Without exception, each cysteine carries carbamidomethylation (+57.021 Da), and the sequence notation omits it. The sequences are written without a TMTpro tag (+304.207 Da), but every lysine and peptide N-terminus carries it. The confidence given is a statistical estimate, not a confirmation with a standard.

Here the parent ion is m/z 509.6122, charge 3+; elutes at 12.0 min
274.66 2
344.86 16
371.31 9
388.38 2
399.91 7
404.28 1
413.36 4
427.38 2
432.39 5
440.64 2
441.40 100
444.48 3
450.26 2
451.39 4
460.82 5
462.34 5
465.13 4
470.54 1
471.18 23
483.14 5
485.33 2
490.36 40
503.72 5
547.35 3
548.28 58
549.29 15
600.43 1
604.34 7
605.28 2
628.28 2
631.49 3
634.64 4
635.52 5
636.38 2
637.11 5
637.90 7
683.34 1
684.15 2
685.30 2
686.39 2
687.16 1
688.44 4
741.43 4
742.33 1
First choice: VAEHGT(+79.97)PK
How sure: likely, 80%
Close rivals: another sequence or form - unlikely, 20%
Fragment matches:
344.86 → y4-H3PO4++
371.31 → b4++
399.91 → b5++
413.36 → y5-H3PO4++
441.40 → b6-H3PO4++
451.39 → y1
462.34 → y5++
490.36 → b6++
548.28 → y2
549.29 → y2 13C
604.34 → b3
605.28 → b3 13C
631.49 → y3-H3PO4
688.44 → y4-H3PO4
741.43 → b4
742.33 → b4 13C

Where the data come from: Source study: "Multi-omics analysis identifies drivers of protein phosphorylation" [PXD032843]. Sample origin: Mus musculus. Sample conditions: strain: Collaborative Cross strains (mixed in multiplex); material: kidney; treatment: fasted 6 hours; extract: Fe-NTA phosphopeptide enrichment; multiplexed samples: male and female mice of 58 Collaborative Cross strains plus pooled reference. Digested with trypsin. Fragmentation technique: CID. Expect fragment mass errors of up to 0.5 m/z.